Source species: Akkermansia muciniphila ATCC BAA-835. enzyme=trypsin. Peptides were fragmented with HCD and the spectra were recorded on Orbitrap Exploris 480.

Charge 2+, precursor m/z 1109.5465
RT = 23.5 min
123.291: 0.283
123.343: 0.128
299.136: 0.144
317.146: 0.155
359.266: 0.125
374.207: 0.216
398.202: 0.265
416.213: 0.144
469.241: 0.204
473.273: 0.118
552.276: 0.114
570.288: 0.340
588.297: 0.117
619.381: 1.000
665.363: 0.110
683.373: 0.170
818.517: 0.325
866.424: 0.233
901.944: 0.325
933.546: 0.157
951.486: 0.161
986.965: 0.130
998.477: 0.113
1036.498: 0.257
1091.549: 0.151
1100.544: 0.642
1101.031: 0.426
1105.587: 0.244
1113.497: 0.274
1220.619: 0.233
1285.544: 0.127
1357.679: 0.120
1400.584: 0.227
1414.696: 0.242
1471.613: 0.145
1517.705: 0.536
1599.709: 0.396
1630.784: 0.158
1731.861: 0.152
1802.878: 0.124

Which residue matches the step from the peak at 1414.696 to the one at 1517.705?
Observed difference: 103.009. Matching residue: cysteine (C). Residue mass: 103.009.

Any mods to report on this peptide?
No modifications to list.

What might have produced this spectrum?
ASGTVATICGHDGDDAKPYLVK
Confidence: confident

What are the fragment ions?
| m/z | ion |
|---|---|
| 359.266 | y3+ |
| 619.381 | y5+ |
| 818.517 | y7+ |
| 933.546 | y8+ |
| 1105.587 | y10+ |
| 1220.619 | y11+ |
| 1357.679 | y12+ |
| 1414.696 | y13+ |
| 1517.705 | y14+ |
| 1630.784 | y15+ |
| 1731.861 | y16+ |
| 866.424 | y16++ |
| 1802.878 | y17+ |
| 901.944 | y17++ |
| 951.486 | y18++ |
| 317.146 | b4+ |
| 416.213 | b5+ |
| 588.297 | b7+ |
| 998.477 | b11+ |
| 1113.497 | b12+ |
| 1285.544 | b14+ |
| 1400.584 | b15+ |
| 1471.613 | b16+ |
| 1599.709 | b17+ |
| 986.965 | b20++ |
| 1036.498 | b21++ |
| 299.136 | b4-H2O+ |
| 398.202 | b5-H2O+ |
| 469.241 | b6-H2O+ |
| 570.288 | b7-H2O+ |
| 683.373 | b8-H2O+ |
| 1100.544 | p-H2O++ |
| 1101.031 | p-NH3++ |
| 374.207 | PYL internal |

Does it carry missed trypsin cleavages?
Missed cleavages: none.

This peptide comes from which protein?
Type II toxin-antitoxin system HicA family toxin (Amuc_1362, B2UKR3), residues 34 to 55.